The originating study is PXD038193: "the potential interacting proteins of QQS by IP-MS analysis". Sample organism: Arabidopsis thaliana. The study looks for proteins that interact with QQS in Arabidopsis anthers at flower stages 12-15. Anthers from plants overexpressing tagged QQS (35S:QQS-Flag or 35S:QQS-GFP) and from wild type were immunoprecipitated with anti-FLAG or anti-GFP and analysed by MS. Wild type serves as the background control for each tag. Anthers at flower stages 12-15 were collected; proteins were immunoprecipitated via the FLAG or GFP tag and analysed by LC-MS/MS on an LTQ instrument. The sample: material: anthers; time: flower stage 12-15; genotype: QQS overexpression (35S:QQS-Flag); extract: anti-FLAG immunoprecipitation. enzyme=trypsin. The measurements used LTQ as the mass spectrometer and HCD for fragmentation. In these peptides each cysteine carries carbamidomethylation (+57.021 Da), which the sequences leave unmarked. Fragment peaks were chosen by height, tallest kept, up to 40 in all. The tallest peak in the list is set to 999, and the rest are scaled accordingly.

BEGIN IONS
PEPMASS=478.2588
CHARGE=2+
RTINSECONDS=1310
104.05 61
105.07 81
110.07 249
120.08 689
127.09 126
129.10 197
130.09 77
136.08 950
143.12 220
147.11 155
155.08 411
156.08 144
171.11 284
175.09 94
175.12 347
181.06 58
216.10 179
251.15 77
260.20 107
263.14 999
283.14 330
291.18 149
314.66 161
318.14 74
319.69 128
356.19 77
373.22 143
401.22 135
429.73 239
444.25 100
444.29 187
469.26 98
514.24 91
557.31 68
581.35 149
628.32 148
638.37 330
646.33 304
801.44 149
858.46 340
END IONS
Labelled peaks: 175.12 is y1 | 444.29 is y4 | 581.35 is y5 | 291.18 is y5^2 | 638.37 is y6 | 319.69 is y6^2 | 801.44 is y7 | 401.22 is y7^2 | 858.46 is y8 | 429.73 is y8^2 | 155.08 is b2 | 318.14 is b3 | 127.09 is a2 | 469.26 is p-H2O^2 | 110.07 is imm. H | 136.08 is imm. Y
ID: PGYGHGVLR, 0.99
Modifications: none; Chemical formula: C43H66N14O11; Calculated monoisotopic mass: 954.5035 Da; Intensity explained: 46%; Cleavages seen: 6 of 8; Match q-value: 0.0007; Neutral mass: 954.503 Da; Cleavage: one end was not made by the enzyme; Residues the ladder does not order: G6-L8